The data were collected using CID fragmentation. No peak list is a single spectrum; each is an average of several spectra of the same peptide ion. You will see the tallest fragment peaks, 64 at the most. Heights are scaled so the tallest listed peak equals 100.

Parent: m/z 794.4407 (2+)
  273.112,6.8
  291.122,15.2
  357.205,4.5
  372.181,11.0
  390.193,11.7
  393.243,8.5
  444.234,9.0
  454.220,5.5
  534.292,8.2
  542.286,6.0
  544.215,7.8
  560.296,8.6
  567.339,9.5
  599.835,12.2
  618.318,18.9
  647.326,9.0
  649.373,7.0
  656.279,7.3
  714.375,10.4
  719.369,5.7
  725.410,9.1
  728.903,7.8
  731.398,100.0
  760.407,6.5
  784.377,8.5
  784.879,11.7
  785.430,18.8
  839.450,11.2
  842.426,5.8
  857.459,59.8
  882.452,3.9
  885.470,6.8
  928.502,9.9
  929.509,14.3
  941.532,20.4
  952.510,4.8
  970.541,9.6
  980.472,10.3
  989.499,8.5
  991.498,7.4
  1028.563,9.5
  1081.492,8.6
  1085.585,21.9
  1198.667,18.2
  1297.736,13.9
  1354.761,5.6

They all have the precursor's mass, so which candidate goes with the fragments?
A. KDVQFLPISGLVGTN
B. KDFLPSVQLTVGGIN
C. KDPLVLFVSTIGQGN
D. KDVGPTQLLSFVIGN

A
Tally of matched b and y ions: 17 for A, 2 for B, 0 for C and 2 for D.

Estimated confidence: secure
Interpreted peaks:
ion	m/z
y3-H2O	273.112
y3	291.122
int. SGLV	357.205
y4-H2O	372.181
y4	390.193
b4-NH3	454.220
b10-H2O++	534.292
y6-H2O	542.286
y6	560.296
int. PISGLV	567.339
b11++	599.835
b5	618.318
y7	647.326
b12++	649.373
b6-NH3	714.375
b6	731.398
y8	760.407
precursor-H2O++	785.430
y9-H2O	839.450
y9	857.459
b8	941.532
y10	970.541
b9	1028.563
b10	1085.585
b11	1198.667
b12	1297.736
b13	1354.761